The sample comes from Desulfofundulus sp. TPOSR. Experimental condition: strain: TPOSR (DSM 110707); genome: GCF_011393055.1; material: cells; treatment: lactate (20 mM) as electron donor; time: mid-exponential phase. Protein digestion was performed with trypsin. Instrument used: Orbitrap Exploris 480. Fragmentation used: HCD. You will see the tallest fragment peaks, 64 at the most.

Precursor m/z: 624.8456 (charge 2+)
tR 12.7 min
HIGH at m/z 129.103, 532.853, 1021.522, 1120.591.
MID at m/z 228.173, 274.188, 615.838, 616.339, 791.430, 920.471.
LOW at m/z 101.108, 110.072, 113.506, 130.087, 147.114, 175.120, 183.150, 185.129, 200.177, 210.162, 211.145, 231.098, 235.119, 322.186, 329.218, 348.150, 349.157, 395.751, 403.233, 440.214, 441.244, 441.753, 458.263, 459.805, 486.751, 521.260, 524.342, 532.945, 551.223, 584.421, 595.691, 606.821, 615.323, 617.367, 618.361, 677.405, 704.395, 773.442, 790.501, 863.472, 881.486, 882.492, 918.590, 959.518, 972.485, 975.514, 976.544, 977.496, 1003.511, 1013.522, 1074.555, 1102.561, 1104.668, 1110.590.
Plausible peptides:
1. KVTESSTLEVR (0.99)
Modifications: none | Molecular formula: C52H93N15O20 | Mass error: +3.6 ppm | Backbone bonds with an ion: 9 of 10 | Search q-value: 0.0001 | Neutral mass: 1247.677 Da
Fragment assignments: 101.108 -> a1, 175.120 -> y1, 200.177 -> a2, 210.162 -> b2-H2O, 211.145 -> b2-NH3, 228.173 -> b2, 231.098 -> internal-TE, 274.188 -> y2, 329.218 -> b3, 403.233 -> y3, 458.263 -> b4, 615.838 -> precursor-H2O^2, 616.339 -> precursor-NH3^2, 617.367 -> y5, 704.395 -> y6, 791.430 -> y7, 920.471 -> y8, 975.514 -> b9, 1003.511 -> y9-H2O, 1021.522 -> y9, 1120.591 -> y10